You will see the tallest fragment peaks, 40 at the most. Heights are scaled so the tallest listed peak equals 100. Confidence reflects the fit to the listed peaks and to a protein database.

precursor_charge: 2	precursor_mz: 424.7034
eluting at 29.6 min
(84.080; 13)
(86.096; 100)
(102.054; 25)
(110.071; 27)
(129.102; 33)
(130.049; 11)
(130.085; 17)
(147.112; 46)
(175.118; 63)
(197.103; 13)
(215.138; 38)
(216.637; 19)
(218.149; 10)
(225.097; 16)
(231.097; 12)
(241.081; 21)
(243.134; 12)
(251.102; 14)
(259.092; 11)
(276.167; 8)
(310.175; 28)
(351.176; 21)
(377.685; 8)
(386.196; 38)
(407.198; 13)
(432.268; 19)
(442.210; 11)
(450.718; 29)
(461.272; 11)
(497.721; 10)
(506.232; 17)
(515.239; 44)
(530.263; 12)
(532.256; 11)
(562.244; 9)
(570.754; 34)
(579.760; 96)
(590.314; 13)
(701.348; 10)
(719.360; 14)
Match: [+42.0106]-SEEDKAK
Estimated confidence: likely, 65%
Lower-ranked matches: EEEVNTK (long shot, 30%)
Another sequence also explains some of the peaks.
Precursor neutral mass: 847.392 Da
Interpreted peaks (first sequence): 147.112: y1 | 129.102: y1-18 | 102.054: a1 | 241.081: b2-18 | 351.176: y6-18(2+) | 130.085: y1-17 | 719.360: y6 | 590.314: y5 | 84.080: K-17 immonium | 231.097: a2 | 130.049: b1 | 461.272: y4 | 259.092: b2 | 218.149: y2 | 701.348: y6-18

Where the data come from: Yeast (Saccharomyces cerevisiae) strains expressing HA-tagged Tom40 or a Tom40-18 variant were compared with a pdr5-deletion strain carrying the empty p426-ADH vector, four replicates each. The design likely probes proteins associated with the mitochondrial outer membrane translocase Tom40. The sample: organism: Saccharomyces cerevisiae. The proteins were cleaved with trypsin. Fragmented by HCD.